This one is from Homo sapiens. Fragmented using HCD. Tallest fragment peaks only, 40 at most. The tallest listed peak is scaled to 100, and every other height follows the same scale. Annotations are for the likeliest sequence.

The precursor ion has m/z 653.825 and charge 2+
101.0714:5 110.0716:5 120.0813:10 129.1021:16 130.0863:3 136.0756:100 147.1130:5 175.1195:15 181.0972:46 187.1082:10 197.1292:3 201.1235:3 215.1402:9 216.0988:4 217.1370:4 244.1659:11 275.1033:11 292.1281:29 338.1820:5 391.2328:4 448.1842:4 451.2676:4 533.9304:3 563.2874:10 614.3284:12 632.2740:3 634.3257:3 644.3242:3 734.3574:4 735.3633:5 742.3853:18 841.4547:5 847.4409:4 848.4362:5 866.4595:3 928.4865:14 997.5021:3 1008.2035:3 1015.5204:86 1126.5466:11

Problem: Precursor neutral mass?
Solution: Taking the proton mass 1.00728 off the m/z and then multiplying by 2 gives 1305.635 Da.

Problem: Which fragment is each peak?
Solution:
- y1, 175.12
- y2, 338.18
- y3, 451.27
- y4, 614.33
- y5, 742.39
- y6, 841.45
- y7, 928.49
- y8, 1015.52
- b2, 292.13
- y8-H2O, 997.50
- y9-NH3, 1126.55
- y9-H2O^2, 563.29
- b2-NH3, 275.10
- b4-H2O, 448.18
- internal SV, 187.11
- internal QS, 216.10
- imm Q, 101.07
- imm Y, 136.08

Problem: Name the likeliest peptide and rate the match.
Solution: YQSSVQYLYR - 99%

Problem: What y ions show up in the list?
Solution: y1, y2, y3, y4, y5, y6, y7 and y8.

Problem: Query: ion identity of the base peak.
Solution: The m/z 136.0756 peak is imm Y, meaning the immonium ion of tyrosine.

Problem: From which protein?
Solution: Dynein axonemal assembly factor 5 (DNAAF5, Q86Y56), residues 783 to 792.

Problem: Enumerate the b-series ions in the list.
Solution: b2.